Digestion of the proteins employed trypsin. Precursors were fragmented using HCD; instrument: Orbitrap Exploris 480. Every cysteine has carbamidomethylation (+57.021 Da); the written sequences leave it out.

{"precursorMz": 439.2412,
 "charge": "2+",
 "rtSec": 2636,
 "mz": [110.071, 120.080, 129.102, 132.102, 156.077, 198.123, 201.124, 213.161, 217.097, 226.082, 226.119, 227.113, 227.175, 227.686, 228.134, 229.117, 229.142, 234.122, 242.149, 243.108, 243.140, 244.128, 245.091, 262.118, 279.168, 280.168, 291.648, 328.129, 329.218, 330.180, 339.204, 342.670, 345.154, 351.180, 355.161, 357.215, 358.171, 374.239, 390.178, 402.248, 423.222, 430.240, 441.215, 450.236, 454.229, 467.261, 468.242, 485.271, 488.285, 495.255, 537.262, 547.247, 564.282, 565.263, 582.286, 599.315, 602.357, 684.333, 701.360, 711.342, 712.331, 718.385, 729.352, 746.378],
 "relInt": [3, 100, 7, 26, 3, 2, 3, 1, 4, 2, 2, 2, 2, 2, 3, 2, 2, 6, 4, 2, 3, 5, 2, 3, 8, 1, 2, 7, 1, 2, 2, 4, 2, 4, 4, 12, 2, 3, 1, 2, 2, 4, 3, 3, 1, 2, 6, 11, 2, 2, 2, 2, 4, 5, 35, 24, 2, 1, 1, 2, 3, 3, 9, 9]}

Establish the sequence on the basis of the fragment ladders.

The precursor m/z of 439.2412 at charge 2+ translates to a neutral mass of 876.468 Da.

b series | from N-terminus | start H+ (1.007):
b2 244.128: +243.121 = possibly D + K, or G + W, or R + S
b3 357.215: +113.087 = L/I
b4 485.271: +128.056 = Q
b5 599.315: +114.044 = N
b6 746.378: +147.063 = F
Final b -> MH+ less water: 113.09 = L/I

Putting the steps together: [gap 243.121]LQNFL. This is not a full sequence. L = Leu or Ile.

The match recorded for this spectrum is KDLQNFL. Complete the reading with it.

KD weighs 243.122, for the gap of 243.121.
The whole peptide comes to 876.471 Da, against 876.468 measured.

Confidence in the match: 95%
Fragment ions: y(1) at 132.102, y(2) at 279.168, b(2) at 244.128, b(3) at 357.215, b(4) at 485.271, b(4)^2 at 243.140, b(5) at 599.315, b(6) at 746.378, b(2)-18 at 226.119, b(3)-18 at 339.204, b(4)-18 at 467.261, b(4)-17 at 468.242, b(5)-17 at 582.286, b(5)-17^2 at 291.648, b(6)-17 at 729.352, a(3) at 329.218, a(6) at 718.385, precursor-18^2 at 430.240, int. DL-28 at 201.124, int. DL at 229.117, int. NF-28 at 234.122, int. LQ at 242.149, int. QN at 243.108, int. NF at 262.118, int. QNF at 390.178, Imm-F at 120.080